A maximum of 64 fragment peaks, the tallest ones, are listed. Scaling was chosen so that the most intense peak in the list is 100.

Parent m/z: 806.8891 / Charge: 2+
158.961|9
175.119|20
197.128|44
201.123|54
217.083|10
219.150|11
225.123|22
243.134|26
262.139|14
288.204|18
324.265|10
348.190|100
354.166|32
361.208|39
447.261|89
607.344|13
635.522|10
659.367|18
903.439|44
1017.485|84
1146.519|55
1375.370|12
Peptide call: (-17.03)-QLELENDELEELR
Certainty: very strong, 99%
Mods: cyclisation to pyroglutamate on the N-terminus; Formula: C68H109N17O28; Calculated monoisotopic mass: 1611.7628 Da; Share of listed intensity explained: 49%; Cleavages seen: 8 of 12; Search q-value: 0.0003; Order not fixed by the main ion series: Q1-L2, D7-E8, L9-E11
Peak identities: 1017.485: y(8) | 1146.519: y(9) | 903.439: y(7) | 197.128: a(2) | 354.166: b(3) | 243.134: internal LE | 225.123: b(2) | 175.119: y(1) | 288.204: y(2) | 659.367: y(5)

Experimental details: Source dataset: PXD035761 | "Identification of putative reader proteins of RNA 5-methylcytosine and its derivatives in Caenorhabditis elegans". Sample species: Caenorhabditis elegans. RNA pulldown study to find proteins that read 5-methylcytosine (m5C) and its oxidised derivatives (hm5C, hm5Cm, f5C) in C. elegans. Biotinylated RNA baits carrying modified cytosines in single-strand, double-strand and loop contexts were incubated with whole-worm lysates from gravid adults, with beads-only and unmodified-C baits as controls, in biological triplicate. Recorded for this sample: material: whole worm lysate, RNA bait pulldown; time: gravid adult; medium: NGM plates with E. coli HB101. Protein cleavage by trypsin. Instrument = Q Exactive. Where isotope peaks gave a fragment's charge, it was converted to its singly charged m/z.